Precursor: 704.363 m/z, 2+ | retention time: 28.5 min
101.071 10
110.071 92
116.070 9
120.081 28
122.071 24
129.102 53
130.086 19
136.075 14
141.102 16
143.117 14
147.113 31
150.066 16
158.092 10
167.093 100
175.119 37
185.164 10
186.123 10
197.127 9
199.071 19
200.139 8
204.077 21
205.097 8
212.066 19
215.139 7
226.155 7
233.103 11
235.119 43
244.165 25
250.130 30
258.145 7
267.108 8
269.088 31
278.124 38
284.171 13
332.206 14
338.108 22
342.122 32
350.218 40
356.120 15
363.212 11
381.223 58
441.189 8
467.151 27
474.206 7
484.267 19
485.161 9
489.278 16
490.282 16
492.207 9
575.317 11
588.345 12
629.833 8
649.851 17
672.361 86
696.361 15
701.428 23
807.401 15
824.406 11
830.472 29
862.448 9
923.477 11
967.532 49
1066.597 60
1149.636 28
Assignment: [Carbamidomethyl]-HM[Oxidation]VHELVSNLR
Reliability: 50%
Lower-ranked matches: H[Carbamidomethyl]M[Oxidation]VHELVSNLR (40%)
Taxon: Escherichia coli
Neutral mass: 1406.711 Da
What each peak is (top candidate): immonium H (110.071) | y1-NH3 (158.092) | a1 (167.093) | y1 (175.119) | b2-CH4SO (278.124) | b2 (342.122) | b3 (441.189) | y8 2+ (484.267) | y4 (489.278) | y5 (588.345) | p-CH4SO 2+ (672.361) | y6 (701.428) | y7 (830.472) | y8 (967.532) | y9 (1066.597) | y10-CH4SO (1149.636)

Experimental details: Species: Escherichia coli. The proteins underwent trypsin digestion. Mass spectrometer: Q Exactive. Fragmentation method: HCD.